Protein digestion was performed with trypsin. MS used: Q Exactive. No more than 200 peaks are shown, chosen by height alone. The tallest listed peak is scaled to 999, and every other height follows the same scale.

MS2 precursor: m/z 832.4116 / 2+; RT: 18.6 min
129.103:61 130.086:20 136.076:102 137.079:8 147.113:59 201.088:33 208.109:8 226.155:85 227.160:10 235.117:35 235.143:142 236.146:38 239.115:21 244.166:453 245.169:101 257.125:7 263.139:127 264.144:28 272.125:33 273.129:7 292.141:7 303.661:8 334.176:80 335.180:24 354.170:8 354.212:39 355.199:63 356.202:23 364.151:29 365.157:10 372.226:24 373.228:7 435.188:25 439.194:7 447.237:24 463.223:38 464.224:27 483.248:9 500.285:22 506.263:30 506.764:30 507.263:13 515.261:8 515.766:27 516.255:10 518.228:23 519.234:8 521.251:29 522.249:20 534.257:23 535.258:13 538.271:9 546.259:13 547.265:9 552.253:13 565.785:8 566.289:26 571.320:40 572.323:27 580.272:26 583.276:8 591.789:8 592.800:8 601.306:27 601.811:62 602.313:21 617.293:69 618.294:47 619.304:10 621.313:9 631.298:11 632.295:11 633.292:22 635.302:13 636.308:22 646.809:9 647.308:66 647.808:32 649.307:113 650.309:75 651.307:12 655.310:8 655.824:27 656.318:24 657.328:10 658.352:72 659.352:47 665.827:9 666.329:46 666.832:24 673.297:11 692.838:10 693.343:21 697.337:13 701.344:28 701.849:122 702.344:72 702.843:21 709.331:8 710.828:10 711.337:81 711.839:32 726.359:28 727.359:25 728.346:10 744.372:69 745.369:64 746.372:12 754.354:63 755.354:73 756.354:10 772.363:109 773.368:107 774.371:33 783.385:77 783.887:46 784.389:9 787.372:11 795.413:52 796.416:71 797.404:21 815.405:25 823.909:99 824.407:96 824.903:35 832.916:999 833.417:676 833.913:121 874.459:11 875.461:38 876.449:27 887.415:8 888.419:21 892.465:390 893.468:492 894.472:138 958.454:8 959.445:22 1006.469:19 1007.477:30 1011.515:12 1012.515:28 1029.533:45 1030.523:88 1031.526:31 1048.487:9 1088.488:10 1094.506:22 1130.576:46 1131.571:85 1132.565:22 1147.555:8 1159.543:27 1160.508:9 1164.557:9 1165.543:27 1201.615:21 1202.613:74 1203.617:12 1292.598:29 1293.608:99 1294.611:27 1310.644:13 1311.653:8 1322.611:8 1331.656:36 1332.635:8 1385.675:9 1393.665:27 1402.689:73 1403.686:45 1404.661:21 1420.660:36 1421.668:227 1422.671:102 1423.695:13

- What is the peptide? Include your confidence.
  VYAEATHPHSAQQPK
Est. probability: 0.99
Next best: none found

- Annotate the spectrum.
  y2 at 244.17, y8 at 892.47, a2 at 235.14, b2 at 263.14, int(PHSAQQ) at 649.31, b7 at 772.36, b7+i at 773.37, immonium Y at 136.08, y2+i at 245.17, p-NH3^2 at 823.91, p-NH3^2+i at 824.41, y2-H2O at 226.16, b3 at 334.18, int(PHSAQQ)+i at 650.31, y6 at 658.35, b6-H2O at 617.29, a7 at 744.37, a7+i at 745.37, y3-NH3 at 355.20, b7-H2O at 754.35, y1-H2O at 129.10, y1 at 147.11, y7 at 795.41, b6-H2O+i at 618.29, y6+i at 659.35, y10 at 1130.58, y9 at 1029.53, y5 at 571.32, y3-H2O at 354.21, b4 at 463.22, a2+i at 236.15, b13 at 1420.66, int(HP) at 235.12, p-NH3^2+2i at 824.90, int(AE) at 201.09, b7+2i at 774.37, int(AEA) at 272.13, y9-H2O^2+i at 506.76, y9-H2O^2 at 506.26, int(PHSAQ) at 521.25, int(YAE) at 364.15, b12 at 1292.60, b2+i at 264.14, y13^2 at 701.34, y9-NH3 at 1012.52, y5+i at 572.32, y11^2 at 601.31, int(YAEA) at 435.19, b3+i at 335.18, y3 at 372.23, y3-NH3+i at 356.20, b5 at 534.26, y4 at 500.29, int(TH) at 239.12, y11 at 1201.62, y1-NH3 at 130.09, int(PHSAQ)+i at 522.25, b9 at 1006.47, b6 at 635.30, y9-H2O^2+2i at 507.26, b5+i at 535.26, y9-H2O at 1011.52, a7+2i at 746.37, int(PHSAQQ)+2i at 651.31, y8-H2O at 874.46, int(YAE)+i at 365.16, b13^2 at 710.83, y2-H2O+i at 227.16, b5-H2O at 516.26, y13-NH3^2 at 692.84, y12^2 at 665.83, b11 at 1164.56, y4-NH3 at 483.25, b12^2 at 646.81, y10^2 at 565.79, immonium Y+i at 137.08, y11-NH3^2 at 592.80, y9^2 at 515.26, y3+i at 373.23, int(QQ) at 257.13, int(AEA)+i at 273.13, int(EATH) at 439.19

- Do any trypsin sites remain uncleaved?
  Zero missed sites.

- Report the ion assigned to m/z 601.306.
  The m/z 601.306 peak is y11^2, meaning the last 11 residues (ATHPHSAQQPK), charge 2+.

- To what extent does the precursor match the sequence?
  The error is -1.7 ppm, given a calculated m/z of 832.4130.

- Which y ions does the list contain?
  y1, y2, y3, y4, y5, y6, y7, y8, y9, y10, y11, y12 and y13.